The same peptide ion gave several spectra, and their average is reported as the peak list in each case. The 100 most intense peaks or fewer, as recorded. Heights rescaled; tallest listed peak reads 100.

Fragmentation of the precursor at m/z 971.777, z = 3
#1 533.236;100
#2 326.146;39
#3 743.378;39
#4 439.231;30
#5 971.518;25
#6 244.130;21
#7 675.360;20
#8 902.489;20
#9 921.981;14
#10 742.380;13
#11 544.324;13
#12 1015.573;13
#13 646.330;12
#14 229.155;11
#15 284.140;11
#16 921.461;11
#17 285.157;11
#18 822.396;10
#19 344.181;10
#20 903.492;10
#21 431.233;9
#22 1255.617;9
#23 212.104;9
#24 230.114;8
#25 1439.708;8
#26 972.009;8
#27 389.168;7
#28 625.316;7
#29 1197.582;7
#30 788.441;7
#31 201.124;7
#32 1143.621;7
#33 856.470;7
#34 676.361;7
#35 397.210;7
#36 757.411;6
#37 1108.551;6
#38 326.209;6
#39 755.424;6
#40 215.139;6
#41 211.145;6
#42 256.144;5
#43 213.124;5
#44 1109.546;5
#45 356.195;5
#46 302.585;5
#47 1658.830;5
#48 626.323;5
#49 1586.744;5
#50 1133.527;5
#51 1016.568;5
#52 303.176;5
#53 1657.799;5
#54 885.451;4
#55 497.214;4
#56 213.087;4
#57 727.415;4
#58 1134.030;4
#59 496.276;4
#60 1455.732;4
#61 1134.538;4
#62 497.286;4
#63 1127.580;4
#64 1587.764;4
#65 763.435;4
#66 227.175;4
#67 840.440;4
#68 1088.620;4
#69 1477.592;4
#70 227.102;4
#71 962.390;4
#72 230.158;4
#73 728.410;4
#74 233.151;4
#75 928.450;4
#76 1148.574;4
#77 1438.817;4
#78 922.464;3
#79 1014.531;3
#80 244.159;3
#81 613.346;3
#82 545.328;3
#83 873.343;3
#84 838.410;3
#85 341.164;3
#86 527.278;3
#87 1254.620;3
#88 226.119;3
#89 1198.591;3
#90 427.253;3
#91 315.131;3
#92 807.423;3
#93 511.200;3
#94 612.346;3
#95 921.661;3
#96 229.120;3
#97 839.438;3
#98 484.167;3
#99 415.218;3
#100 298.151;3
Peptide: QCQEVASLCDGDTFSGEQLNLMLQQR
Conf.: 90%
Alternative assignments: n/a
PTMs: none; Calculated mass: 2912.3103 Da; Intensity explained: 17%; Cleavages seen: 9 of 25; Stretches of unproven order: Q1-C9, D10-E17, Q25-R26
Peak assignments:
303.18 y2+
431.23 y3+
527.28 y4-NH3+
544.32 y4+
545.33 y4+ iso1
675.36 y5+
676.36 y5+ iso1
788.44 y6+
885.45 y7-NH3+
902.49 y7+
903.49 y7+ iso1
962.39 b9+
1015.57 y8+
1016.57 y8+ iso1
1143.62 y9+
1255.62 y10-NH3+

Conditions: The sample was sourced from Escherichia coli. MS2 fragmentation method: HCD.